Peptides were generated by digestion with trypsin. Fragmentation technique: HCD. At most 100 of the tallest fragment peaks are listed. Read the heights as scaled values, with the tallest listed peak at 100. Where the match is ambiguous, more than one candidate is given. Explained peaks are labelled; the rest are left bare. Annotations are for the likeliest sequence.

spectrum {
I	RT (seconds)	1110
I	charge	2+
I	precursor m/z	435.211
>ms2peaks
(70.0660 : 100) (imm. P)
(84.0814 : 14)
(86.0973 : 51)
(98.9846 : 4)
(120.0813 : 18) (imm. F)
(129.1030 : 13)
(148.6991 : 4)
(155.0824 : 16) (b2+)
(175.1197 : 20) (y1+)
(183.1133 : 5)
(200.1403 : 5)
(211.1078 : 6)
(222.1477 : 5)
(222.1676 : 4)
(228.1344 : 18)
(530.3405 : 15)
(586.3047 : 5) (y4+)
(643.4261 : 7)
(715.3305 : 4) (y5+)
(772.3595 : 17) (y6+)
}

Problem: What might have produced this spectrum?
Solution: PGETFYR
Estimated confidence: 98%

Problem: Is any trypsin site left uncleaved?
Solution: Zero.

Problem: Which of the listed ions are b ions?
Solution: b2.

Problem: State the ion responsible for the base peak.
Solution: Peak m/z 70.0660 -> imm. P: the immonium ion of proline.

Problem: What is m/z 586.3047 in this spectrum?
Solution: It is y4+ at m/z 586.3047: the last 4 residues (TFYR), charge 1+.